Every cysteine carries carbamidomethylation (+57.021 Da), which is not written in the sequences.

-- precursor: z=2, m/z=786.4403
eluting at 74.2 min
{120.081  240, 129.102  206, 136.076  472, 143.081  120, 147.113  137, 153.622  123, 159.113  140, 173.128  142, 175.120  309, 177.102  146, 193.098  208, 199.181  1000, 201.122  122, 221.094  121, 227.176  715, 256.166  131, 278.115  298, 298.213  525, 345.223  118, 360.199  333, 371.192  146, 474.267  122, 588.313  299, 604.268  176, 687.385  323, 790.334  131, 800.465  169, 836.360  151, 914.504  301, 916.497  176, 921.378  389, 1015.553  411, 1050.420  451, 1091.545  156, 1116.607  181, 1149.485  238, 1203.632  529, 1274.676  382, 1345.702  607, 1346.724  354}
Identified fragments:
a2 199.181
b2 227.176
y13 1345.702
y11 1203.632
b3 298.213
y9 1015.553
y12 1274.676
y6 687.385
y1 175.120
y8 914.504
y5 588.313
y10 1116.607
y7 800.465
int(IAA) 256.166
y4 474.267
int(AA) 143.081
y3 345.223
Possible sequences: {"IIAASTTNLVNEAVR": "secure"}
Formula: C67H118N20O23
Theoretical neutral mass: 1570.8679 Da
Mass error: -1.2 ppm
Intensity explained: 55%
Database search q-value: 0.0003
Neutral mass: 1570.866 Da
Residues the ladder does not order: A13-V14

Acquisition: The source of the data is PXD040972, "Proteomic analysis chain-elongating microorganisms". Experimental condition: organism: Clostridium kluyveri-dominated enrichment culture; material: cell pellet; medium: mineral medium. Protein cleavage by trypsin. Instrument used: Q Exactive. Fragmentation used: HCD.